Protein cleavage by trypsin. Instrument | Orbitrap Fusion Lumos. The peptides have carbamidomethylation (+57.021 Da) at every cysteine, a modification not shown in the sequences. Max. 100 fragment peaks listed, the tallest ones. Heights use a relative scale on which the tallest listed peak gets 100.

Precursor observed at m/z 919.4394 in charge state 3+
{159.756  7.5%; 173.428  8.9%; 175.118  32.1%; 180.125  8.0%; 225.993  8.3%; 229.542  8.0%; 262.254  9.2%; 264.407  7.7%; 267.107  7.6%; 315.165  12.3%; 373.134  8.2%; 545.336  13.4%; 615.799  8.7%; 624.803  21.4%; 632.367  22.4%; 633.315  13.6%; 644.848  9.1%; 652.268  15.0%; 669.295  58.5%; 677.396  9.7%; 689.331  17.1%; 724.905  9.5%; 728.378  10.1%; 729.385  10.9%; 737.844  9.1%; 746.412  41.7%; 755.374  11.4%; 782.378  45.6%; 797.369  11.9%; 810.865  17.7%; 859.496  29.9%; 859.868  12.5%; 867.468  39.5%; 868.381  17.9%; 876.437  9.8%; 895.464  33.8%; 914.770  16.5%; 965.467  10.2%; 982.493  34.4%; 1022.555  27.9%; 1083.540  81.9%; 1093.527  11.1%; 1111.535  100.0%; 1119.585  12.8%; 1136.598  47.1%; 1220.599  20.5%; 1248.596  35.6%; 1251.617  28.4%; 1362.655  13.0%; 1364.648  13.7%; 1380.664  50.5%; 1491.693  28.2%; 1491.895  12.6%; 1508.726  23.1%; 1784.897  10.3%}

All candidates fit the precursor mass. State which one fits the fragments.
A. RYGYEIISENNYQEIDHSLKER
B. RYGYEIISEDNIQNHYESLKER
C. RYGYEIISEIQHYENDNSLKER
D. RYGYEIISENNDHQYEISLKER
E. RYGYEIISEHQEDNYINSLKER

Choose E, RYGYEIISEHQEDNYINSLKER.

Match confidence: 0.99
Fragment ions:
  175.118 y1 +R
  545.336 y4 +LKE
  632.367 y5 +S
  746.412 y6 +N
  859.496 y7 +I
  1022.555 y8 +Y
  1136.598 y9 +N
  1251.617 y10 +D
  1380.664 y11 +E
  1508.726 y12 +Q
  669.295 b5
  782.378 b6 +I
  895.464 b7 +I
  982.493 b8 +S
  1111.535 b9 +E
  1248.596 b10 +H
  624.803 b10++
  810.865 b13++ +QED
  729.385 y6-NH3
  1119.585 y9-NH3
  1362.655 y11-H2O
  1491.693 y12-NH3
  652.268 b5-NH3
  965.467 b8-NH3
  1093.527 b9-H2O
  615.799 b10-H2O++
  867.468 a7
  1083.540 a9
  1220.599 a10
  267.107 int. EH
  315.165 int. INS
  373.134 int. QED